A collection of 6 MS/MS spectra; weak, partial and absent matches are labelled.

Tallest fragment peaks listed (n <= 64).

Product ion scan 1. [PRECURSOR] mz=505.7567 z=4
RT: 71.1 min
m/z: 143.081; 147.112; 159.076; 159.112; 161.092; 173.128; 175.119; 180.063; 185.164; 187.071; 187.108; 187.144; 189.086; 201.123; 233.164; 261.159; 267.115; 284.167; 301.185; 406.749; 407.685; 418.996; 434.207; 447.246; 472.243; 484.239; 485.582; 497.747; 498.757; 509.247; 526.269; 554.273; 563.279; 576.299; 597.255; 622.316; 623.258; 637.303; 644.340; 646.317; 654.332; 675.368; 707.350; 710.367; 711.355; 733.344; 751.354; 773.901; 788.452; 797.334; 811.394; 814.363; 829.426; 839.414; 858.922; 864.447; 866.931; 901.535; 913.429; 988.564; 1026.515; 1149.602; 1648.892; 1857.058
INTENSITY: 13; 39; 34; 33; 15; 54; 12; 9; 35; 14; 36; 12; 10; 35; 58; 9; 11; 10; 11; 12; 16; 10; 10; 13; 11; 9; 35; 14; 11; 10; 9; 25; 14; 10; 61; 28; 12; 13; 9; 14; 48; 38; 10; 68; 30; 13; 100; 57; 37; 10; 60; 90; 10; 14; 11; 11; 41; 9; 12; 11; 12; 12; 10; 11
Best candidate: VSTGEGVVHQIVC(cam)GAQNHK (almost certain)
Error: +1.0 ppm
Matched intensity: 30%
Residues the ladder does not order: V1-S2, G4-E5, G6-V8, H9-Q10, G14-A15, Q16-H18
Peak assignments: [(814.36, "y(7)+"), (773.90, "y(14)++"), (654.33, "y(6)+"), (866.93, "y(16)++"), (147.11, "y(1)+"), (187.11, "b(2)+"), (159.11, "a(2)+"), (407.69, "y(7)++"), (646.32, "y(11)++"), (497.75, "b(10)++"), (637.30, "y(6)-NH3+"), (913.43, "y(8)+"), (1026.52, "y(9)+"), (509.25, "y(4)-NH3+"), (797.33, "y(7)-NH3+"), (526.27, "y(4)+")]

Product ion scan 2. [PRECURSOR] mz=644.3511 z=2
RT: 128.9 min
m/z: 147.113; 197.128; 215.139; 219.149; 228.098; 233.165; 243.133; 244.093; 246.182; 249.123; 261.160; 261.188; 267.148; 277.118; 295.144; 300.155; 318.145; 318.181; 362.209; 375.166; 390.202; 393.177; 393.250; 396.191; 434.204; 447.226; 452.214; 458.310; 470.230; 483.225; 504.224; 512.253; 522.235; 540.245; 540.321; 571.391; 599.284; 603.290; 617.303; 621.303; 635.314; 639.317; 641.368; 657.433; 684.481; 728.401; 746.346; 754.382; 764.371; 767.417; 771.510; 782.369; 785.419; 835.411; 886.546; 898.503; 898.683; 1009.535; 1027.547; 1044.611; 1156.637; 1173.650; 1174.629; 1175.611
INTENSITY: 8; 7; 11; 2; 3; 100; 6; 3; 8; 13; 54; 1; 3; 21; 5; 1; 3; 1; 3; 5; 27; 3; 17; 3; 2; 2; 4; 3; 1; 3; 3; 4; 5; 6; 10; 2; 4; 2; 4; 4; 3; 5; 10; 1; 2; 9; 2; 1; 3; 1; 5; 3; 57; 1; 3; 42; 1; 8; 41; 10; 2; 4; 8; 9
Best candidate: LFEIGSTFFVK (almost certain)
Error: -2.7 ppm
Matched intensity: 76%
Residues the ladder does not order: none
Peak assignments: [(233.17, "a(2)+"), (785.42, "y(7)+"), (261.16, "b(2)+"), (898.50, "y(8)+"), (1027.55, "y(9)+"), (390.20, "b(3)+"), (277.12, "int(FE)"), (393.25, "y(3)+"), (249.12, "int(TF)"), (641.37, "y(5)+"), (540.32, "y(4)+"), (728.40, "y(6)+"), (1174.63, "y(10)+"), (1009.54, "y(9)-H2O+"), (246.18, "y(2)+"), (147.11, "y(1)+"), (295.14, "int(FF)"), (396.19, "int(TFF)"), (362.21, "a(3)+"), (393.18, "int(GSTF)"), (483.23, "int(STFF)"), (267.15, "int(FF-CO)"), (447.23, "int(FEIG)"), (767.42, "y(7)-H2O+")]
Likely also present: IEGTDSILGLLR (2+, m/z 643.87): b(2)+ 243.13, b(3)+ 300.16, y(4)+ 458.31, y(5)+ 571.39, y(6)+ 684.48, y(7)+ 771.51, y(10)+ 1044.61, y(11)+ 1173.65

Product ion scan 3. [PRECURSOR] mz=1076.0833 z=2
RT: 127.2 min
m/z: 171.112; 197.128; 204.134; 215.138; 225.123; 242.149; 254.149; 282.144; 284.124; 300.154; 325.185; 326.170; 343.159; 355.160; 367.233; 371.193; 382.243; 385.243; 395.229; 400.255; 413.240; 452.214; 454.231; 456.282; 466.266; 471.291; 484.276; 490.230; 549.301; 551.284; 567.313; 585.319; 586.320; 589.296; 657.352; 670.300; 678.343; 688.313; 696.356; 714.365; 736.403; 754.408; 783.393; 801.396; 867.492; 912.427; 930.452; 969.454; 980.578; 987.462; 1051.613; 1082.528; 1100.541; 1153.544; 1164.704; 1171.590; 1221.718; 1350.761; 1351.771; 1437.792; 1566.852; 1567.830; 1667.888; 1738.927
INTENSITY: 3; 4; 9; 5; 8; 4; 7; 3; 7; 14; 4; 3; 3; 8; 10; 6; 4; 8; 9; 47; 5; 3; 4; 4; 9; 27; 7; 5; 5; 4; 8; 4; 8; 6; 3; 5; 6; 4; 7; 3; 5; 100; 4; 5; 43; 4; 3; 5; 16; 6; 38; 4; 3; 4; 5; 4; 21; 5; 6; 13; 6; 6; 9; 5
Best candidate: ELGLATESEGIAILPADAPVGK (almost certain)
Error: +2.3 ppm
Matched intensity: 90%
Residues the ladder does not order: E1-G3, P19-V20, G21-K22
Peak assignments: [(754.41, "y(8)+"), (400.26, "y(4)+"), (867.49, "y(9)+"), (1051.61, "y(11)+"), (471.29, "y(5)+"), (1221.72, "y(13)+"), (980.58, "y(10)+"), (300.15, "b(3)+"), (1437.79, "y(15)+"), (204.13, "y(2)+"), (395.23, "b(4)-H2O+"), (1667.89, "y(17)+"), (466.27, "b(5)-H2O+"), (586.32, "y(6)+"), (567.31, "b(6)-H2O+"), (225.12, "b(2)-H2O+"), (385.24, "a(4)+"), (355.16, "int(PADA)"), (696.36, "b(7)-H2O+"), (284.12, "int(PAD)"), (484.28, "b(5)+"), (254.15, "int(PVG)"), (371.19, "int(EGIA)"), (1351.77, "y(14)+ iso1"), (987.46, "b(10)+"), (1566.85, "y(16)+"), (969.45, "b(10)-H2O+"), (801.40, "b(8)+"), (413.24, "b(4)+"), (215.14, "a(2)+"), (1164.70, "y(12)+"), (1738.93, "y(18)+"), (1350.76, "y(14)+"), (736.40, "y(8)-H2O+"), (197.13, "int(PV)"), (783.39, "b(8)-H2O+"), (1082.53, "b(11)-H2O+"), (1171.59, "b(12)+"), (551.28, "int(PADAPV)"), (585.32, "b(6)+"), (912.43, "b(9)-H2O+"), (242.15, "int(GLA)"), (382.24, "y(4)-H2O+"), (325.19, "int(APVG)"), (456.28, "a(5)+"), (171.11, "int(LG)"), (282.14, "b(3)-H2O+"), (1100.54, "b(11)+"), (452.21, "int(PADAP)"), (714.37, "b(7)+"), (657.35, "y(7)+")]

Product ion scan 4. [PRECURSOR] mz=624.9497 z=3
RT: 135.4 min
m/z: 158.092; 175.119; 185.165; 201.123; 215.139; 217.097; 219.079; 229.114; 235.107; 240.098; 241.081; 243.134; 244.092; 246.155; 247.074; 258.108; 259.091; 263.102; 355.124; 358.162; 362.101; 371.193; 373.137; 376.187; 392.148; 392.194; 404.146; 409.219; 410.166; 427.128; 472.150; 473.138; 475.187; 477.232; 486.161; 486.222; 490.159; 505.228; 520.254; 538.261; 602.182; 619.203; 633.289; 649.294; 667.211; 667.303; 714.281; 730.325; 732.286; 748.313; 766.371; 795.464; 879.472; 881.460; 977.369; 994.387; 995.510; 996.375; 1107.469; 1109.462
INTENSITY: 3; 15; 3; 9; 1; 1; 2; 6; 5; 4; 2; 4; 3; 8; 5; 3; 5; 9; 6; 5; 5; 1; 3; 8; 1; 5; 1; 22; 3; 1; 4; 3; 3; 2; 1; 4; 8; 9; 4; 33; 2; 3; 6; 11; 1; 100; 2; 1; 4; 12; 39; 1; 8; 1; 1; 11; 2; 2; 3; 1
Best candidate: FDIEQDMDLVEEYAR (about even) / FDLEQDMDLVEEYAR (about even)
Leucine and isoleucine cannot be told apart here.
Peak assignments for the leading candidate: [(667.30, "y(5)+"), (766.37, "y(6)+"), (538.26, "y(4)+"), (409.22, "y(3)+"), (175.12, "y(1)+"), (748.31, "b(6)+"), (649.29, "y(5)-H2O+"), (994.39, "b(8)+"), (263.10, "b(2)+"), (505.23, "b(4)+"), (246.16, "y(2)+"), (376.19, "b(3)+"), (490.16, "int(QDMD)"), (355.12, "int(EQD-H2O)"), (633.29, "b(5)+"), (247.07, "int(DM)"), (358.16, "int(DIE)"), (259.09, "int(EE)"), (392.19, "y(3)-NH3+"), (235.11, "a(2)+"), (362.10, "int(DMD)"), (240.10, "int(EQ-H2O)"), (486.22, "int(DIEQ)"), (243.13, "int(IE)"), (520.25, "y(4)-H2O+"), (244.09, "int(QD)"), (258.11, "int(EQ)"), (158.09, "y(1)-NH3+"), (1107.47, "b(9)+"), (373.14, "int(EQD)"), (475.19, "int(DMDL)"), (241.08, "int(EE-H2O)"), (477.23, "a(4)+"), (219.08, "int(DM-CO)"), (215.14, "int(IE-CO)"), (371.19, "int(IEQ)")]

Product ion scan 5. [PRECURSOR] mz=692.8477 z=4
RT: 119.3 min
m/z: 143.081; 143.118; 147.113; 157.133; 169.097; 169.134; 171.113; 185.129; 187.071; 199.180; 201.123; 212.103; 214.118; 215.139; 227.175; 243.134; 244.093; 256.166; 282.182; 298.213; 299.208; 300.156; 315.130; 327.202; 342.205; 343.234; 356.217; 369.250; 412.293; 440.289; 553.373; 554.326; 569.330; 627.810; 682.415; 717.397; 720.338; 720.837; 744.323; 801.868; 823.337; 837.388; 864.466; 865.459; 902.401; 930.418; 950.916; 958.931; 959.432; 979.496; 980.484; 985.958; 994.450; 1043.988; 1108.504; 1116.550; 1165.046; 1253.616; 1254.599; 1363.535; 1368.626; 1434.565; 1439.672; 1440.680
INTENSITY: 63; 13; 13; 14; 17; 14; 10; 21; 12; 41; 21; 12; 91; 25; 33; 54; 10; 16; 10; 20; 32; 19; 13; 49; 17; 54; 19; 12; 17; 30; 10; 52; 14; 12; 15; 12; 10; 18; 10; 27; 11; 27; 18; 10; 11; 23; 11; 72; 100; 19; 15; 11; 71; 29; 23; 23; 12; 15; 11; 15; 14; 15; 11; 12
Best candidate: AAALILEVAGGEAYADHHDFYPNPVK (almost certain)
Error: +0.4 ppm
Matched intensity: 85%
Residues the ladder does not order: G11-E12, P22-N23, P24-V25
Peak assignments: [(959.43, "y(17)++ iso1"), (214.12, "b(3)+"), (958.93, "y(17)++"), (994.45, "y(18)++"), (143.08, "b(2)+"), (243.13, "int(LE)"), (343.23, "y(3)+"), (554.33, "y(5)+"), (327.20, "b(4)+"), (199.18, "int(LI-CO)"), (227.18, "int(LI)"), (299.21, "a(4)+"), (440.29, "b(5)+"), (1043.99, "y(19)++"), (837.39, "y(14)++"), (801.87, "y(13)++"), (215.14, "int(LE-CO)"), (930.42, "y(16)++"), (1108.50, "y(20)++"), (1116.55, "y(9)+"), (185.13, "int(AL)"), (298.21, "int(ALI)"), (356.22, "int(ILE)"), (979.50, "y(8)+"), (300.16, "int(EVA)"), (864.47, "y(7)+"), (412.29, "a(5)+"), (342.21, "int(LEV)"), (256.17, "int(AAL)"), (682.42, "b(7)+"), (1253.62, "y(10)+"), (1368.63, "y(11)+"), (157.13, "int(AL-CO)"), (315.13, "int(AGGE)"), (147.11, "y(1)+"), (143.12, "int(VA-CO)"), (212.10, "int(PN)"), (369.25, "int(AALI)"), (1165.05, "y(21)++"), (717.40, "y(6)+"), (187.07, "int(GE)"), (1440.68, "y(12)+ iso1"), (1439.67, "y(12)+"), (171.11, "int(VA)"), (244.09, "int(GGE)"), (553.37, "b(6)+"), (720.34, "y(12)++")]

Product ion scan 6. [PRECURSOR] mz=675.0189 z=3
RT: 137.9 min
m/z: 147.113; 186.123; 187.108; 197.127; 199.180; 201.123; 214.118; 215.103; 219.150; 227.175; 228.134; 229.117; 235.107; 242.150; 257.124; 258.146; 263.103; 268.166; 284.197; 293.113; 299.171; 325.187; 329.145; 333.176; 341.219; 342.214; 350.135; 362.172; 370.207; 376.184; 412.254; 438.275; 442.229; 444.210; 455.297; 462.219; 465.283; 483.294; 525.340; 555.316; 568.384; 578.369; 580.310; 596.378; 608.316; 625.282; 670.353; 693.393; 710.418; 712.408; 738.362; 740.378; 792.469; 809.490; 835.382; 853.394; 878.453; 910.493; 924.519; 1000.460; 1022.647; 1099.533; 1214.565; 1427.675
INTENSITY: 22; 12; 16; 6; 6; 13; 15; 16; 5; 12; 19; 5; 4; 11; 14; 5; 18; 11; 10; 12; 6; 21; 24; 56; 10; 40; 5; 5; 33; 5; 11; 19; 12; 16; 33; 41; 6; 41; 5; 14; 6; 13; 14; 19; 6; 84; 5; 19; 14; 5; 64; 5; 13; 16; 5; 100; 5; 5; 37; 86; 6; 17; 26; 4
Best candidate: AGAGLLLNVDVFDLYEGEK (almost certain)
Error: +1.9 ppm
Matched intensity: 88%
Residues the ladder does not order: A1-G4, G17-E18
Peak assignments: [(853.39, "y(7)+"), (1000.46, "y(8)+"), (625.28, "y(5)+"), (738.36, "y(6)+"), (333.18, "y(3)+"), (462.22, "y(4)+"), (483.29, "b(6)+"), (342.21, "a(5)+"), (924.52, "b(10)+"), (455.30, "a(6)+"), (370.21, "b(5)+"), (1214.57, "y(10)+"), (329.15, "int(NVD)"), (147.11, "y(1)+"), (693.39, "b(8)-NH3+"), (228.13, "int(LN)"), (596.38, "b(7)+"), (263.10, "int(FD)"), (1099.53, "y(9)+"), (444.21, "y(4)-H2O+"), (215.10, "int(VD)"), (809.49, "b(9)+"), (187.11, "int(VD-CO)"), (214.12, "int(NV)"), (257.12, "b(4)+"), (710.42, "b(8)+"), (201.12, "int(DL-CO)"), (792.47, "b(9)-NH3+"), (578.37, "b(7)-H2O+"), (442.23, "int(LNVD)"), (186.12, "int(NV-CO)"), (293.11, "int(YE)"), (227.18, "int(LL)"), (242.15, "int(AGL)"), (341.22, "int(LLN)"), (284.20, "int(GLL)"), (299.17, "int(GAGL)"), (199.18, "int(LL-CO)"), (465.28, "b(6)-H2O+"), (568.38, "a(7)+"), (376.18, "int(FDL)"), (362.17, "int(DVF)"), (258.15, "y(2)-H2O+"), (229.12, "int(DL)"), (350.14, "int(YEG)"), (835.38, "y(7)-H2O+"), (1427.68, "y(12)+"), (235.11, "int(FD-CO)")]

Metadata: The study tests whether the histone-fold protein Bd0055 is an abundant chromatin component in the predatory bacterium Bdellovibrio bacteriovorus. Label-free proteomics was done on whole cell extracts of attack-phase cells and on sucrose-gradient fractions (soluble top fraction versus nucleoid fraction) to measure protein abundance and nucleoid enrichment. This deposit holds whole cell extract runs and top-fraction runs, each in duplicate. The protein sample was treated with trypsin for digestion. Dissociation method: HCD.